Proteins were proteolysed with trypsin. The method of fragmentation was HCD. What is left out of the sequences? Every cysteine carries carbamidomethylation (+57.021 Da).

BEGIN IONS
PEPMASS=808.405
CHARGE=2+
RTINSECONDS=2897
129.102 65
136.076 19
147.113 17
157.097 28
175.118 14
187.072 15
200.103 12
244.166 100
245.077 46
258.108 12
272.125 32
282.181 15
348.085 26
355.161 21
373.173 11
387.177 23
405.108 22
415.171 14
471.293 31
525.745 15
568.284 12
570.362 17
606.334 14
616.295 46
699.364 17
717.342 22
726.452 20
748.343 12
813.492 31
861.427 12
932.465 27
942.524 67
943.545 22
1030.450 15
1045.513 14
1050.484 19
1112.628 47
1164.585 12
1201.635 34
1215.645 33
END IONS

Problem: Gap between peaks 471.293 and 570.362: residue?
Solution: The gap is 99.069, which matches valine (V), residue mass 99.068.

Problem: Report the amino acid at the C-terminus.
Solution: The residue is lysine (K).

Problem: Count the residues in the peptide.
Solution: Length: 16 residues.

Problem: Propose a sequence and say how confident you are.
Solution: VDECGIESGVVGGIPK
How sure: 99%

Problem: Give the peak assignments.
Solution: y1-H2O = 129.102, y1 = 147.113, y2 = 244.166, internal-ESGV = 373.173, internal-DEC = 405.108, y5 = 471.293, y6 = 570.362, y8 = 726.452, y10 = 942.524, y12 = 1112.628

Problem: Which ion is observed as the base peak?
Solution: For m/z 244.166, the assignment is y2: the last 2 residues (PK), charge 1+.

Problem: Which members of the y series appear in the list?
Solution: y1, y2, y5, y6, y8, y10 and y12.

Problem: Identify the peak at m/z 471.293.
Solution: That's y5 at m/z 471.293, in other words the last 5 residues (GGIPK), charge 1+.